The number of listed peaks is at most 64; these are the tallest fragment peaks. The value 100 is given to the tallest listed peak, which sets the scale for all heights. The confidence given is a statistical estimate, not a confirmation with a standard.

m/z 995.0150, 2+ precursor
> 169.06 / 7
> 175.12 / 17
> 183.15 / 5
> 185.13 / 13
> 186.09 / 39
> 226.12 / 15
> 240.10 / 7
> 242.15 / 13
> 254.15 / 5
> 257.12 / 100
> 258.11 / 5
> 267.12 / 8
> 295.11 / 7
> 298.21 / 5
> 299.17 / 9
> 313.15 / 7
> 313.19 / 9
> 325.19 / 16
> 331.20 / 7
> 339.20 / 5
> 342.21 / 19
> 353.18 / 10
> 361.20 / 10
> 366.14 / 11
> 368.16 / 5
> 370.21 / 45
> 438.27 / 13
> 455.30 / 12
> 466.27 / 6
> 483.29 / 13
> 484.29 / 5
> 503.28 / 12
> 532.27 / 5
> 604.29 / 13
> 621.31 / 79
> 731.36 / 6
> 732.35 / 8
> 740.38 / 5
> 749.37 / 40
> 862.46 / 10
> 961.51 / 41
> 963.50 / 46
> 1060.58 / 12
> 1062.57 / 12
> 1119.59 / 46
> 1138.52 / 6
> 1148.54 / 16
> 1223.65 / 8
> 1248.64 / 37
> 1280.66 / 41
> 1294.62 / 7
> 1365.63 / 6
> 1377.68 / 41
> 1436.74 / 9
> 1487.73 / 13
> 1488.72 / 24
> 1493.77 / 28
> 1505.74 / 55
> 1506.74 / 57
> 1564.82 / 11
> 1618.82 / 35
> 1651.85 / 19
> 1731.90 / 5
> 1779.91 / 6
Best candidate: GQALIQEEGVTIQPYWR isolated at M+1, probability 0.90
Mods: none
Chemical formula: C90H138N24O27
Theoretical neutral mass: 1987.0163 Da
Share of listed intensity explained: 72%
Backbone bonds with an ion: 14 of 16
Neutral mass: 1988.015 Da (M+1 peak)
Ions assigned: 175.12: y1, 361.20: y2, 621.31: y4, 749.37: y5, 862.46: y6, 963.50: y7, 1062.57: y8, 1119.59: y9, 1248.64: y10, 1377.68: y11, 1505.74: y12, 1618.82: y13, 1731.90: y14, 186.09: b2, 257.12: b3, 370.21: b4, 483.29: b5, 604.29: y4-NH3, 732.35: y5-NH3, 1487.73: y12-H2O, 1488.72: y12-NH3, 169.06: b2-NH3, 240.10: b3-NH3, 353.18: b4-NH3, 466.27: b5-NH3, 342.21: a4, 455.30: a5, 185.13: internal AL, 226.12: internal QP, 242.15: internal IQ, 258.11: internal QE, 298.21: internal ALI, 313.19: internal QAL, 1506.74: y12 13C
Looks chimeric with: LPQSAGGVGYVPYENLIGR [z=2] - 339.20: b3, 961.51: y8, 1060.58: y9, 1223.65: y10, 1280.66: y11, 1436.74: y13, 1493.77: y14, 1564.82: y15, 1651.85: y16, 1779.91: y17

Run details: The study covers Alteromonas macleodii and Ruegeria pomeroyi DSS-3. Protein extracts, tryptic digest; trap and C18 Reprosil-Gold nanoLC column, 190 min formic acid/acetonitrile gradient; Orbitrap Fusion, orbitrap MS1 at 240000 resolution, data-dependent ion-trap MS/MS, label-free. Conditions of this sample: strain: DSS-3; material: cells; medium: acetate. Digestion was done with trypsin. The measurements were made on Orbitrap Fusion.